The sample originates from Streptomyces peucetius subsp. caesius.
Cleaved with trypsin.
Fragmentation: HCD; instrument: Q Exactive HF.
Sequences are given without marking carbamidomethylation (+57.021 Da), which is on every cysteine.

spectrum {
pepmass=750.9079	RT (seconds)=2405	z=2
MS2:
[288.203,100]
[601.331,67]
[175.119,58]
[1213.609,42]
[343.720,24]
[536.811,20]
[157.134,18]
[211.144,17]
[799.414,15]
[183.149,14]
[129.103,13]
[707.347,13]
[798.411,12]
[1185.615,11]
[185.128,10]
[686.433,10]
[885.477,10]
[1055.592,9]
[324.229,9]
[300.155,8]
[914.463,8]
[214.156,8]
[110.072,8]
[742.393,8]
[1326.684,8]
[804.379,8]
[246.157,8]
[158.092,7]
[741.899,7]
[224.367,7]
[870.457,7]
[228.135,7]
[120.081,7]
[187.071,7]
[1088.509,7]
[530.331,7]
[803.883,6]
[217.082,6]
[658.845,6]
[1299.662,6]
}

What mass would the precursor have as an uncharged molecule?
1499.801 Da, which is the difference m/z − 1.00728 multiplied by 2.

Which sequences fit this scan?
1) IADEGLTDRIEIR (confidence 99%)

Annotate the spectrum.
175.119 = y1+, 288.203 = y2+, 530.331 = y4+, 686.433 = y5+, 536.811 = y9++, 601.331 = y10++, 658.845 = y11++, 185.128 = b2+, 300.155 = b3+, 1213.609 = b11+, 1326.684 = b12+, 158.092 = y1-NH3+, 885.477 = y7-NH3+, 1055.592 = y9-NH3+, 1299.662 = y11-NH3+, 157.134 = a2+, 1185.615 = a11+, 741.899 = precursor-H2O++, 742.393 = precursor-NH3++, 187.071 = int(AD), 217.082 = int(TD)

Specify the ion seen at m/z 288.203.
It is y2+ at m/z 288.203: the last 2 residues (IR), charge 1+.

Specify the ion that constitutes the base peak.
m/z 288.203 = y2+; the last 2 residues (IR), charge 1+.

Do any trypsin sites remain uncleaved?
The count is 1, after R9.